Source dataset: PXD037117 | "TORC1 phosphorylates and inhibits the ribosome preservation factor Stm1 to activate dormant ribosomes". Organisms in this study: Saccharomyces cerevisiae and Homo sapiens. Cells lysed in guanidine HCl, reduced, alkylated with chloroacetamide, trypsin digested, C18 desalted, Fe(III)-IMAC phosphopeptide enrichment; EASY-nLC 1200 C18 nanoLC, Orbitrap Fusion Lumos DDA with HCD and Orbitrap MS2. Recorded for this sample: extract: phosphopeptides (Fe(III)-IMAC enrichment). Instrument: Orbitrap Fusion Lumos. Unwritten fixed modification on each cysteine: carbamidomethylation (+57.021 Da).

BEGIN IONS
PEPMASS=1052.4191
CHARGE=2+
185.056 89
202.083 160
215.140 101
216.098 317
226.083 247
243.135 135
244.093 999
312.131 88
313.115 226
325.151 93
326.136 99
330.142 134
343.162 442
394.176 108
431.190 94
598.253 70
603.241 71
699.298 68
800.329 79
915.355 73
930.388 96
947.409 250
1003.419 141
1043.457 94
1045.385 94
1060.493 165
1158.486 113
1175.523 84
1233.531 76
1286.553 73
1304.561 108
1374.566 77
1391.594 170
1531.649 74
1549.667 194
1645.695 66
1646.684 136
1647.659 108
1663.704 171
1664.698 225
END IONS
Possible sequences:
1. NEVNGTSEDIKSEGDTQS[Phospho]N [strong, 85%]
2. NEVNGTSEDIKSEGDT[Phospho]QSN [very weak, 5%]
The fragments leave the site open.
Mods: phosphorylation on S18
Monoisotopic mass: 2102.8277 Da
Matched intensity: 69%
Backbone bonds with an ion: 4 of 18
Order not fixed by the main ion series: N1-E2, G5-I10, K11-N19
Assigned peaks for the leading candidate: 202.083: y2-H3PO4 | 216.098: a2 | 226.083: b2-H2O | 244.093: b2 | 325.151: b3-H2O | 326.136: b3-NH3 | 330.142: y3-H3PO4 | 343.162: b3 | 431.190: y4-H3PO4 | 598.253: b6-NH3 | 603.241: y6-H3PO4 | 947.409: y9-H3PO4 | 1045.385: y9 | 1060.493: y10-H3PO4 | 1175.523: y11-H3PO4 | 1304.561: y12-H3PO4 | 1391.594: y13-H3PO4 | 1549.667: y15-H3PO4 | 1647.659: y15 | 1663.704: y16-H3PO4 | 1664.698: y16-H3PO4 M+1